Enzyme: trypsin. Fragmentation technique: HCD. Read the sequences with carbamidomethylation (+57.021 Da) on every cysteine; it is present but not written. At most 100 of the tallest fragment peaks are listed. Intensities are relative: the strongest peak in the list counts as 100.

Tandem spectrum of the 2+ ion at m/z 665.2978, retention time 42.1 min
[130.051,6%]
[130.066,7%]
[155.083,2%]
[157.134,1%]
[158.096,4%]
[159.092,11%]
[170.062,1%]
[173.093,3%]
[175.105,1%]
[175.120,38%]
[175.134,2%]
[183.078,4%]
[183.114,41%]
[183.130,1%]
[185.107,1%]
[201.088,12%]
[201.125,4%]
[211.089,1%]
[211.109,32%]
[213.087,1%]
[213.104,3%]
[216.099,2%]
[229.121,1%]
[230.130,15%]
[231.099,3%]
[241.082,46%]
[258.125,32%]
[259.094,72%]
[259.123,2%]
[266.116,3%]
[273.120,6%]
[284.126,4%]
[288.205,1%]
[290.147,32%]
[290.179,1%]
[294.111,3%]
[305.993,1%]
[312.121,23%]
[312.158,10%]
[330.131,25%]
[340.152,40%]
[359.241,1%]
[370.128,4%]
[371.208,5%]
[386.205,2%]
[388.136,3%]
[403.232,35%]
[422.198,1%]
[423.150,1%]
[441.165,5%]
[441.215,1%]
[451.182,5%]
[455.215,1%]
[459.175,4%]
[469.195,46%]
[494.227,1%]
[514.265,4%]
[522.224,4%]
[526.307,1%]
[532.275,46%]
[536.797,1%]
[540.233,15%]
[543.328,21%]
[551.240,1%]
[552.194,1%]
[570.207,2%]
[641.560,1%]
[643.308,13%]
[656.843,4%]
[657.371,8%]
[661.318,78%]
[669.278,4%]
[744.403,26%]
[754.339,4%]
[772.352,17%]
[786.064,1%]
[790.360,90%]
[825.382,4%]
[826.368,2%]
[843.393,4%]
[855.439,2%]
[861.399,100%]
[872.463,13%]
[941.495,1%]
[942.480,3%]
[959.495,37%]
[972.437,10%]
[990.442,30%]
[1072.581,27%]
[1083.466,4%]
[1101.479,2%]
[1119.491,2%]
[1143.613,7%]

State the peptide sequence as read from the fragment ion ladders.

The 2+ precursor ion, m/z 665.2978, has neutral mass 1328.581 Da.

We read the y series from the C-terminus, starting from water plus a proton (19.018):
y1 175.120: +156.102 = R
y2 290.147: +115.027 = D
y3 403.232: +113.085 = L/I
y4 532.275: +129.043 = E
y5 661.318: +129.043 = E
y6 790.360: +129.042 = E
y7 861.399: +71.039 = A
y8 990.442: +129.043 = E
y9 1119.491: +129.049 = E
Difference between MH+ and the last y ion: 210.10 = a gap (residues unknown)

Beginning at a proton (1.007), read the b ions from the N-terminus:
b 211.109: +210.102 = a gap (residues unknown)
b 340.152: +129.043 = E
b 469.195: +129.043 = E
b 540.233: +71.038 = A
b 669.278: +129.045 = E

Result: <210.102>EEAEEELDR, incomplete where a mass is shown. L = Leu or Ile.

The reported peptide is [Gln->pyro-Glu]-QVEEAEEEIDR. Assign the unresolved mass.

210.102 Da is [Gln->pyro-Glu]-QV, whose residues add up to 210.100.
The peptide's calculated mass is 1328.573 Da.

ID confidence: 99%
Annotated peaks: 175.120 y1 | 290.147 y2 | 403.232 y3 | 532.275 y4 | 661.318 y5 | 790.360 y6 | 861.399 y7 | 990.442 y8 | 1119.491 y9 | 211.109 b2 | 340.152 b3 | 469.195 b4 | 540.233 b5 | 669.278 b6 | 273.120 y2-17 | 386.205 y3-17 | 514.265 y4-18 | 643.308 y5-18 | 772.352 y6-18 | 843.393 y7-18 | 422.198 y7-18^2 | 972.437 y8-18 | 1101.479 y9-18 | 551.240 y9-18^2 | 451.182 b4-18 | 522.224 b5-18 | 183.114 a2 | 312.158 a3 | 173.093 EA-28 internal | 183.078 EA-18 internal | 201.088 EA internal | 201.125 VE-28 internal | 229.121 VE internal | 231.099 EE-28 internal | 241.082 EE-18 internal | 259.094 EE internal | 312.121 EEA-18 internal | 330.131 EEA internal | 370.128 EEE-18 internal | 388.136 EEE internal | 459.175 EEAE internal